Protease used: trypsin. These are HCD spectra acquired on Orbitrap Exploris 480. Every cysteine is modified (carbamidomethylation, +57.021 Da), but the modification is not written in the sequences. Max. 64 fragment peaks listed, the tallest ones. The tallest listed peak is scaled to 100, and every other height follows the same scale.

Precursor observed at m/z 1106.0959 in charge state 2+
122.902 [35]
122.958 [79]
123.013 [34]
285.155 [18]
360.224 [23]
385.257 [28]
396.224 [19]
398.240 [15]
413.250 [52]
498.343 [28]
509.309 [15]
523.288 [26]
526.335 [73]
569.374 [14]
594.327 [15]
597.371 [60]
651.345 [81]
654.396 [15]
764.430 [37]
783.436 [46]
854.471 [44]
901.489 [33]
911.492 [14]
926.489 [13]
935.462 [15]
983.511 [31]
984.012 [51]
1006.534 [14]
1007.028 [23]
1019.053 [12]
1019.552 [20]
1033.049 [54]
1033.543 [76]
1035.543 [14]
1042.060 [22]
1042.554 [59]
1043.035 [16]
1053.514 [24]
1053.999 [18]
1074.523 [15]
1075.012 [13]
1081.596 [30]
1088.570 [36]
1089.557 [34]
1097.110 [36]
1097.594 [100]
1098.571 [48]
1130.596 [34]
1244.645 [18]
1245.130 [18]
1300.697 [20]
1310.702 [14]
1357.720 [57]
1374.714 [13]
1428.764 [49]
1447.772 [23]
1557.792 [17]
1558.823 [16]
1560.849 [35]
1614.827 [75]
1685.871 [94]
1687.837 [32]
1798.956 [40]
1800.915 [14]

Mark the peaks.
1097.594	prec-NH3++
1685.871	y17+
651.345	y6+
1033.543	y21-NH3++
1614.827	y16+
526.335	b5+
597.371	b6+
1357.720	y13+
1033.049	b21++
413.250	b4+
984.012	b20++ isotope
1428.764	y14+
783.436	b8+
854.471	b9+
1798.956	y18+
764.430	y7+
1560.849	b16+
1130.596	y10+
901.489	y8+
983.511	b20++
1081.596	b12+
385.257	a4+
498.343	a5+
523.288	y4+
1007.028	y20++ isotope
1447.772	b15+
360.224	y3+
1042.060	y21++
1300.697	y12+
396.224	b4-NH3+
285.155	internal ANV
1557.792	y15+
654.396	b7+
594.327	y5+
509.309	b5-NH3+
398.240	internal ANVI
569.374	a6+
1006.534	y20++
911.492	b10+
1310.702	b14+
926.489	b19++

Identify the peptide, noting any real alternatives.
KANVIAGEAGGITQHIGAYNVK
Estimated probability: 99%

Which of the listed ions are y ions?
y3, y4, y5, y6, y7, y8, y10, y12, y13, y14, y15, y16, y17, y18, y20 and y21.